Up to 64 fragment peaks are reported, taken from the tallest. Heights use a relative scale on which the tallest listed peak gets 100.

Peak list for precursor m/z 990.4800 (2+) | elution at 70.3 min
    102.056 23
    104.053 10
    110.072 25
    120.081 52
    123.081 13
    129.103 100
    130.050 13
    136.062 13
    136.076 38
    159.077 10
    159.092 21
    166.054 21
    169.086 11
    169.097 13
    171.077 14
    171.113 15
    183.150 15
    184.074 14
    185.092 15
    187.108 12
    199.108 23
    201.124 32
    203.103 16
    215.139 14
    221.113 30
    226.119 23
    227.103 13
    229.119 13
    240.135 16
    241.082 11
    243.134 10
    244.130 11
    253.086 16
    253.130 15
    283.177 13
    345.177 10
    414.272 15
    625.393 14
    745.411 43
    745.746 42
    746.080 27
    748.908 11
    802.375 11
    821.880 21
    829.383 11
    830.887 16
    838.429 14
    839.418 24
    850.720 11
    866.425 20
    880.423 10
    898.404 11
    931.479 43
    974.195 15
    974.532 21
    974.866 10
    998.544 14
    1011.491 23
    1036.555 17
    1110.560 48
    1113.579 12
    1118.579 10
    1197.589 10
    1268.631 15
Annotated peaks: 221.113 is y2 | 199.108 is b2 | 898.404 is b8 | 1011.491 is b9 | 1110.560 is b10 | 1197.589 is b11 | 1268.631 is b12 | 802.375 is b15 2+ | 830.887 is b16 2+ | 880.423 is b17 2+ | 102.056 is y1-H2O | 203.103 is y2-H2O | 821.880 is b16-H2O 2+ | 171.113 is a2 | 226.119 is int. SGV-H2O | 244.130 is int. SGV | 345.177 is int. SGVT | 104.053 is Imm-M | 110.072 is Imm-H | 136.076 is Imm-Y
Best match: PTYGDLNHLVSATM(ox)SGVTT (99%)
Modifications: oxidation on M14; Monoisotopic mass: 1978.9306 Da; Precursor error: +7.5 ppm; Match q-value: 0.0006; Neutral mass: 1978.945 Da

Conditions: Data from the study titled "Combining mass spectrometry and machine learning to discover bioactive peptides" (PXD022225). The biological source of the sample is Mus musculus. The sample: material: brain; strain: C57BL/KS; genotype: Lepr db/+; health: lean control; time: age 15 weeks. Take into account that no protease digestion was applied to these peptides. How were the ions fragmented? By HCD.